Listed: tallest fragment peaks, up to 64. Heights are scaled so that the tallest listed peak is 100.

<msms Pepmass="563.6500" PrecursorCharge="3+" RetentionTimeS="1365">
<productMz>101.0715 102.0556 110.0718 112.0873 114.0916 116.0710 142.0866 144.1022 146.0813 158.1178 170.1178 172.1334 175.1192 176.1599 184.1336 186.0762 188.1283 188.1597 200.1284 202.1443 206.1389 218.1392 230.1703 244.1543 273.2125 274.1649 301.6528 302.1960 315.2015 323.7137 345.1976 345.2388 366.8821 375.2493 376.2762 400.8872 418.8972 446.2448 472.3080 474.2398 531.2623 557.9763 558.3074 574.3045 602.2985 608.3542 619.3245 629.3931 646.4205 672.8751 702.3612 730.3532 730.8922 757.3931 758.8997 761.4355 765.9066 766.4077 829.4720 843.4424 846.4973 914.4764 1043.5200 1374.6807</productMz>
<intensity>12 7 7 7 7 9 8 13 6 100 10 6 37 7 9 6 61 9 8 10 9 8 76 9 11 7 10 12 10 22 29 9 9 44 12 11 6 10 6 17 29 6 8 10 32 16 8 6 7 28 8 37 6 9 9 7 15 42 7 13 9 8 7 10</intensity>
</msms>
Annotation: Imm-Q 101.0715, Imm-E 102.0556, Imm-R-NH3 112.0873, y1 175.1192, intact tag 230.1703, y3-NH3^2 315.2015, y3^2 323.7137, b1 345.1976, a2 446.2448, b2 474.2398, b3 531.2623, parent-NH3^3 557.9763, parent-NH3^3 iso1 558.3074, a4 574.3045, b4 602.2985, y9^2 608.3542, y3-NH3 629.3931, y3 646.4205, y10^2 672.8751, a5 702.3612, b5 730.3532, y5-NH3 829.4720, b6 843.4424, y5 846.4973, b7 914.4764, b8 1043.5200
Potential peptides:
  (tmt)-DEGAQLAENK(tmt)R: 99%
Formula: C65[13C]8H123N19[15N]2O24; Error: +1.3 ppm; From protein: Tetratricopeptide repeat protein 33 (Ttc33, Q9D6K7); Organism: Mus musculus

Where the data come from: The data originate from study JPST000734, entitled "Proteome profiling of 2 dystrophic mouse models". Taxonomy: Mus musculus. Experimental condition: strain: C57BL/6 background; material: tibialis anterior muscle; health: mixed: healthy and Duchenne muscular dystrophy models; time: 16 weeks of age; multiplexed genotypes: wild type, mdx, mdx52 (3 mice each); fraction: IEF fraction 55. Proteolytic enzyme: trypsin. Note that the data were acquired on Q Exactive with HCD fragmentation.